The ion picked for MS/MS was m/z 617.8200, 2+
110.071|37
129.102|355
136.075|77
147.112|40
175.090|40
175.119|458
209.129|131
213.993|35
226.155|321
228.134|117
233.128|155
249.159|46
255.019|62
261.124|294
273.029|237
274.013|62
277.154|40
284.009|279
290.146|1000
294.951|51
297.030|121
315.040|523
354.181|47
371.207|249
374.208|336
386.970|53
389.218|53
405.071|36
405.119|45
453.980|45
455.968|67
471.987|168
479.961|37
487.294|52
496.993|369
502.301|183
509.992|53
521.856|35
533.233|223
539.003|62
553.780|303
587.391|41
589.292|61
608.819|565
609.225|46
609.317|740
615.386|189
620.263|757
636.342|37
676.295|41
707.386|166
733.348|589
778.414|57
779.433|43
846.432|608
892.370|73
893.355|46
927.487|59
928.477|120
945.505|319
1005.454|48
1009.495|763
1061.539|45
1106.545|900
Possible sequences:
1. KPYLISGADDR, probability 0.90
Modifications: none | Calculated monoisotopic mass: 1233.6354 Da | Matched intensity: 72% | Protein match: Coatomer subunit beta' (COPB2, P35606) | Position in protein: 199-209 | Species: Homo sapiens | Measured neutral mass: 1233.625 Da | Order taken from the database: G7-D9
Ions assigned: 136.08 is imm Y, 175.12 is y1, 209.13 is b2-NH3, 226.16 is b2, 233.13 is PY-CO internal, 249.16 is YL-CO internal, 261.12 is PY internal, 277.15 is YL internal, 290.15 is y2, 371.21 is b3-H2O, 374.21 is PYL internal, 389.22 is b3, 487.29 is PYLI internal, 502.30 is b4, 533.23 is y5, 553.78 is y10^2, 587.39 is a5, 608.82 is precursor-H2O^2, 609.32 is precursor-NH3^2, 615.39 is b5, 620.26 is y6, 733.35 is y7, 846.43 is y8, 927.49 is b9-H2O, 928.48 is b9-NH3, 945.51 is b9, 1009.50 is y9, 1106.55 is y10

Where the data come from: The sample was taken from Homo sapiens. Peptide fragmentation: HCD.